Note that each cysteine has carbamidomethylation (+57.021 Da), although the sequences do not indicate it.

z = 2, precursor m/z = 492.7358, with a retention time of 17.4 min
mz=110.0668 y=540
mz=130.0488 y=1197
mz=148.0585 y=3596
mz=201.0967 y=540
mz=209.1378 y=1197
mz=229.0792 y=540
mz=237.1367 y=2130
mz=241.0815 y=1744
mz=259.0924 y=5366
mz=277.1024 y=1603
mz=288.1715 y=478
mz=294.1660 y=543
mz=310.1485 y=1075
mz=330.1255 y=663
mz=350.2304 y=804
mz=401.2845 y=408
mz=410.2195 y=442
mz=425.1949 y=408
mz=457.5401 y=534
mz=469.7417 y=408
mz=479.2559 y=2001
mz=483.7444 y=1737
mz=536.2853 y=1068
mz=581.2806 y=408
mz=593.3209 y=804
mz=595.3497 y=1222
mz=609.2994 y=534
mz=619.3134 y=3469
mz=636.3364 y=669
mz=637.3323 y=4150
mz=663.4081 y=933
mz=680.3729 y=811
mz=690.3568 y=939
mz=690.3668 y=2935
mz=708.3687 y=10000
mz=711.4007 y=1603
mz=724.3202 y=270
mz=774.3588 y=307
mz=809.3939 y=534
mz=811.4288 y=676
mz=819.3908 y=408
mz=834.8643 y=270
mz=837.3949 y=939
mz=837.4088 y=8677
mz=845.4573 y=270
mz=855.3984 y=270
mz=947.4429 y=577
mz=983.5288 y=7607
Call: HVLEGTAEE [high, 99%]
Chemical formula: C41H65N11O17
Cleavages seen: 6 of 8
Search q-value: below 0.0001
Protein match: V-type proton ATPase 116 kDa subunit a 4 (Atp6v0a4, Q920R6)
Protein's organism: Mus musculus
Measured neutral mass: 983.457 Da
Stretches of unproven order: H1-V2, L3-E4
Annotation:
mz=110.0668 y=540 ion=?
mz=130.0488 y=1197 ion=y1-H2O
mz=148.0585 y=3596 ion=y1
mz=201.0967 y=540 ion=?
mz=209.1378 y=1197 ion=a2
mz=229.0792 y=540 ion=?
mz=237.1367 y=2130 ion=b2
mz=241.0815 y=1744 ion=?
mz=259.0924 y=5366 ion=y2-H2O
mz=277.1024 y=1603 ion=y2
mz=288.1715 y=478 ion=?
mz=294.1660 y=543 ion=?
mz=310.1485 y=1075 ion=?
mz=330.1255 y=663 ion=y3-H2O
mz=350.2304 y=804 ion=?
mz=401.2845 y=408 ion=?
mz=410.2195 y=442 ion=?
mz=425.1949 y=408 ion=?
mz=457.5401 y=534 ion=?
mz=469.7417 y=408 ion=?
mz=479.2559 y=2001 ion=b4
mz=483.7444 y=1737 ion=?
mz=536.2853 y=1068 ion=b5
mz=581.2806 y=408 ion=?
mz=593.3209 y=804 ion=?
mz=595.3497 y=1222 ion=?
mz=609.2994 y=534 ion=?
mz=619.3134 y=3469 ion=b6-H2O
mz=636.3364 y=669 ion=?
mz=637.3323 y=4150 ion=b6
mz=663.4081 y=933 ion=?
mz=680.3729 y=811 ion=a7
mz=690.3568 y=939 ion=b7-H2O
mz=690.3668 y=2935 ion=?
mz=708.3687 y=10000 ion=b7
mz=711.4007 y=1603 ion=?
mz=724.3202 y=270 ion=?
mz=774.3588 y=307 ion=?
mz=809.3939 y=534 ion=?
mz=811.4288 y=676 ion=?
mz=819.3908 y=408 ion=b8-H2O
mz=834.8643 y=270 ion=?
mz=837.3949 y=939 ion=?
mz=837.4088 y=8677 ion=b8
mz=845.4573 y=270 ion=?
mz=855.3984 y=270 ion=?
mz=947.4429 y=577 ion=?
mz=983.5288 y=7607 ion=?

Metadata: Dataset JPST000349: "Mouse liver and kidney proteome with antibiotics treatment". Source organism: Mus musculus. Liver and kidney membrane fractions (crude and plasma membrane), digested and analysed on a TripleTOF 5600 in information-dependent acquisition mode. Conditions of this sample: material: kidney. For digestion, trypsin was used. The data come from TripleTOF 5600.